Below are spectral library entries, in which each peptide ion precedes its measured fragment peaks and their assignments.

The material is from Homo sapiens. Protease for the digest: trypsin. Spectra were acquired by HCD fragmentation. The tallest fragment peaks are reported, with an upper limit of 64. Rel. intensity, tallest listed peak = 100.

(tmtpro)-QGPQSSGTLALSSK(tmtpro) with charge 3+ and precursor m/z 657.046
110.071	31	?
136.075	50	?
157.133	8	?
175.118	11	?
185.128	7	?
212.103	7	?
228.098	11	?
230.172	20	?
239.114	10	?
240.098	39	?
241.082	11	?
254.150	6	?
257.124	8	?
292.130	8	?
302.691	19	?
305.216	19	intact tag
315.130	10	?
344.210	6	?
351.130	10	?
358.208	30	?
388.290	7	?
392.248	9	?
392.719	23	?
401.724	28	?
427.228	9	?
433.274	36	b1+
436.233	13	?
451.322	53	y1+
464.745	20	?
490.296	43	b2+
501.271	12	?
506.262	16	?
507.275	33	?
515.268	31	?
524.274	13	?
538.353	59	y2+
557.813	13	?
571.811	6	?
589.365	7	?
608.322	6	?
625.385	100	y3+
636.317	56	?
687.413	7	a4+
715.406	68	b4+
737.364	15	?
738.468	46	y4+
765.359	92	?
784.425	8	b5-H2O+
802.438	25	b5+
809.506	27	y5+
866.407	14	?
889.469	11	b6+
894.402	59	?
911.427	8	?
946.493	13	b7+
994.458	8	?
1022.462	25	?
1029.530	43	b8-H2O+
1047.538	30	b8+
1151.676	8	?
1152.688	10	?
1155.688	7	?
1156.691	7	?
1157.699	11	?
Estimated probability: 99%